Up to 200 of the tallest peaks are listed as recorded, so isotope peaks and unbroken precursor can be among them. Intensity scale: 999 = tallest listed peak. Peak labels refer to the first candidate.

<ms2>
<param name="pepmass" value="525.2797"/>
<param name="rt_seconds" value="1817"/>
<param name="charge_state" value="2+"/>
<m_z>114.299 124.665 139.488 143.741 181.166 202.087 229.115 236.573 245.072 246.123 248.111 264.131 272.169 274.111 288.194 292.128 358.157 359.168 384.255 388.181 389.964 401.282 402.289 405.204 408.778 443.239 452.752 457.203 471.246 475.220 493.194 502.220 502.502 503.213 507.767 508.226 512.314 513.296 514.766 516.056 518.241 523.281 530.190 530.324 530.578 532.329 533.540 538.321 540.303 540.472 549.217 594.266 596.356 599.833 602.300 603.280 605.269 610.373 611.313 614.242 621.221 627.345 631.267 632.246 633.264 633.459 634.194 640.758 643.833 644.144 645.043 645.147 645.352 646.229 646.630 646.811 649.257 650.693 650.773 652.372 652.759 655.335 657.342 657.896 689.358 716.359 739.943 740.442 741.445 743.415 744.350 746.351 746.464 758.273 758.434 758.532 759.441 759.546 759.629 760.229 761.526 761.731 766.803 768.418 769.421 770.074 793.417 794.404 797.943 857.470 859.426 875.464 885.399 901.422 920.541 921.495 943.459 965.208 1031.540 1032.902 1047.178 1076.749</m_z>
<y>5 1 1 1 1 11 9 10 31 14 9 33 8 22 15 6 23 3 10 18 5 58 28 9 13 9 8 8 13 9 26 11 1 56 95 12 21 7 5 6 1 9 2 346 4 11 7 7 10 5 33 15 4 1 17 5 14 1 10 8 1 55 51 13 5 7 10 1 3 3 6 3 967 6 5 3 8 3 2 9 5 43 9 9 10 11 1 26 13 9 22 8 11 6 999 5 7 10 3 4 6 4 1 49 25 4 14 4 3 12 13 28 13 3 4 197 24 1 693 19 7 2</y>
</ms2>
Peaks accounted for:
m/z 401.282: y3 +LLR
m/z 530.324: y4 +E
m/z 645.352: y5 +D
m/z 758.434: y6 +I
m/z 921.495: y7 +Y
m/z 292.128: b2 +QY
m/z 405.204: b3 +I
m/z 384.255: y3-NH3
m/z 512.314: y4-H2O
m/z 513.296: y4-NH3
m/z 627.345: y5-H2O
m/z 388.181: b3-NH3
m/z 502.220: b4-H2O
m/z 503.213: b4-NH3
m/z 631.267: b5-H2O
m/z 632.246: b5-NH3
m/z 744.350: b6-H2O
m/z 264.131: a2
m/z 229.115: ID internal
m/z 358.157: IDE internal
m/z 402.289: y3 13C
m/z 759.441: y6 13C
Likeliest peptide: QYIDELLR
Reliability: 99%
Elemental formula: C47H76N12O15
Precursor error: -10.0 ppm
Explained intensity: 63%
Bond coverage: 5 of 7
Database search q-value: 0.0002
Protein match: diacylglycerol O-acyltransferase (PDIGIT_LOCUS15080, A0A9W4UTF1)
Taxon: Periconia digitata
Order not shown by the fragments: L6-R8

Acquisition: In terms of species, the sample is from Periconia digitata. Peptides were generated by digestion with trypsin. Instrument for these spectra: timsTOF Pro.